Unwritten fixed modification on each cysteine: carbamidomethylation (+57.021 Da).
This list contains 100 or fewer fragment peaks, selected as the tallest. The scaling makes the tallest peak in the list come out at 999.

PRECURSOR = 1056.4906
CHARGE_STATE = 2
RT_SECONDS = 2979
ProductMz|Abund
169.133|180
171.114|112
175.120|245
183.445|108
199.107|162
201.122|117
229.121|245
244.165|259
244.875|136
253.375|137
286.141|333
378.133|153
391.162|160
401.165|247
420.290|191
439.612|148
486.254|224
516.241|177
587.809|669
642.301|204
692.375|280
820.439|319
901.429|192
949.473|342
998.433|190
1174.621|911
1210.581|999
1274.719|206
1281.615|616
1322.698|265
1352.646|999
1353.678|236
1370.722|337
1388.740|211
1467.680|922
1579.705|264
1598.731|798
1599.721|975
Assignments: 175.120: y1, 692.375: y5, 820.439: y6, 949.473: y7, 1210.581: y9, 1281.615: y10, 1352.646: y11, 1467.680: y12, 1598.731: y13, 229.121: b2, 401.165: b4, 998.433: b10-H2O, 201.122: a2, 171.114: int(GI), 286.141: int(DGI), 391.162: int(NFE), 1599.721: y13+i
Interpretation: VEDGIMDAANFEQFLQER [firm]
Elemental formula: C91H138N24O32S | Intensity explained: 60% | Backbone bonds with an ion: 11 of 17 | Protein match: Large ribosomal subunit protein eL22 (RPL22, P35268) | Protein positions: 29-46 | Species: Homo sapiens

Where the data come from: Sample species: Homo sapiens. Fragmentation used: HCD.